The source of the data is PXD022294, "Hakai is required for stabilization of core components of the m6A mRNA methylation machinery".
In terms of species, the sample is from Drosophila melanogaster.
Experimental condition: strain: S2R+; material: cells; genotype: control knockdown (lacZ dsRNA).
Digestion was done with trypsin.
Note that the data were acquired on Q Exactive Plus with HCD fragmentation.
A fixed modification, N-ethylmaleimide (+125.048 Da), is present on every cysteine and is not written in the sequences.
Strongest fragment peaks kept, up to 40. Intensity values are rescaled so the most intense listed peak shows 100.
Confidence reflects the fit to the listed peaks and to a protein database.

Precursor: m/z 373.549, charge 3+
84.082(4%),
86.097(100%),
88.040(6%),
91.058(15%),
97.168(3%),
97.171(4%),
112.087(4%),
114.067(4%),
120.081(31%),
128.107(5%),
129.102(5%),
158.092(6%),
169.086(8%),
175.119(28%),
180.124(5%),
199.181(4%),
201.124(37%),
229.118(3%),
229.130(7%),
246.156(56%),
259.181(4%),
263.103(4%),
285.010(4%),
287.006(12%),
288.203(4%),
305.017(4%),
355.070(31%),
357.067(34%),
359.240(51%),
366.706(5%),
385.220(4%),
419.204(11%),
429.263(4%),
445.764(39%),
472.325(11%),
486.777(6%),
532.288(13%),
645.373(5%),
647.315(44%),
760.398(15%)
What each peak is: 86.097 -> imm L/I | 246.156 -> y2 | 359.240 -> y3 | 647.315 -> b5 | 445.764 -> y7++ | 201.124 -> a2 | 120.081 -> imm F | 175.119 -> y1 | 760.398 -> b6 | 532.288 -> b4 | 419.204 -> internal RFD | 472.325 -> y4 | 229.130 -> y2-NH3 | 88.040 -> a1 | 158.092 -> y1-NH3 | 180.124 -> y3++ | 385.220 -> b3 | 112.087 -> imm R-NH3 | 263.103 -> internal FD | 229.118 -> b2
Sequences that fit:
* DIRFDLLAR | 0.99
Chemical formula: C50H83N15O14
Share of listed intensity explained: 74%
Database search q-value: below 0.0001
Source protein: 26S proteasome regulatory subunit 7 (Rpt1, Q7KMQ0)
Protein positions: 367-375
Observed mass: 1117.625 Da
Stretches of unproven order: D1-I2